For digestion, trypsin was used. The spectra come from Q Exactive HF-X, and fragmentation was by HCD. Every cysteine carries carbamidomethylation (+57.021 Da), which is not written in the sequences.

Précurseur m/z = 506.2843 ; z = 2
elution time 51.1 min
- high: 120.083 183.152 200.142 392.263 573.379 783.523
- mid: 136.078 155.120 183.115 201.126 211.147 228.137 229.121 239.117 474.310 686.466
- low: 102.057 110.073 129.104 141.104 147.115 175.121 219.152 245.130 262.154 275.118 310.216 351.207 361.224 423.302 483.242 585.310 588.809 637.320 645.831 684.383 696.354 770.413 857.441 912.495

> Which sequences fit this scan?
VEVVSFGFK (confident, 99%)

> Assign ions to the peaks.
147.115 (y1) | 351.207 (y3) | 585.310 (y5) | 684.383 (y6) | 912.495 (y8) | 229.121 (b2) | 129.104 (y1-18) | 201.126 (a2) | 102.057 (imm E) | 120.083 (imm F)